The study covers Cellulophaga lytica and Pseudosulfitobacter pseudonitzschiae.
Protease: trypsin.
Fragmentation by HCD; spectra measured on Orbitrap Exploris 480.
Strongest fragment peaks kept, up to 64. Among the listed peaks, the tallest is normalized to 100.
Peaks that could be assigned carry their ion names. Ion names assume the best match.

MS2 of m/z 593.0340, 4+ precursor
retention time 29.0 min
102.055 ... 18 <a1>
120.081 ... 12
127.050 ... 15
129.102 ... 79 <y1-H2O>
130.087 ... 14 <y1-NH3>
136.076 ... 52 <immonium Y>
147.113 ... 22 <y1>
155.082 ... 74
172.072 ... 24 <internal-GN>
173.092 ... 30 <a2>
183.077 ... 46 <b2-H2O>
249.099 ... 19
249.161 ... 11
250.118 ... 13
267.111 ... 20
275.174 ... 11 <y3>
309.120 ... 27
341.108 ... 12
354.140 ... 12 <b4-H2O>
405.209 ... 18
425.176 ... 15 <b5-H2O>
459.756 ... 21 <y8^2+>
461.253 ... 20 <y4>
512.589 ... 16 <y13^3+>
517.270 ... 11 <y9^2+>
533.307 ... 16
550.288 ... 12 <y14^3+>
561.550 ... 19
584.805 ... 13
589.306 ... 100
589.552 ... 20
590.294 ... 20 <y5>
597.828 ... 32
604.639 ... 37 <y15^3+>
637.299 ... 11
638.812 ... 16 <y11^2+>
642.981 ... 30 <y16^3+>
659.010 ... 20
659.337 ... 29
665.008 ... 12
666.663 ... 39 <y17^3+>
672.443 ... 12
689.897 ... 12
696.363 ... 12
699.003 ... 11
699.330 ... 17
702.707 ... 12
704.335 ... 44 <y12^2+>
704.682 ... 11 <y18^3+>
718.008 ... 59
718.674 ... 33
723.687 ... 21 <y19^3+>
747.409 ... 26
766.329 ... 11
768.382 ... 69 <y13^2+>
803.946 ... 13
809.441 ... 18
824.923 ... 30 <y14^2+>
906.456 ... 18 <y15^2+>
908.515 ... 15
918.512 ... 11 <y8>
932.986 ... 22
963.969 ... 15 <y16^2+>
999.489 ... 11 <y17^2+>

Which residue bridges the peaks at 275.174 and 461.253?
Subtraction gives 186.079, which matches the residue mass of tryptophan (W) (186.079).

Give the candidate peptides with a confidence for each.
EAGNADYIKMNEDSLKEWGAK
Reliability: 99%
Lower-ranked matches: none found

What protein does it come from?
Uncharacterized protein (Celly_3159, F0RE21, Cellulophaga lytica), residues 261 to 281.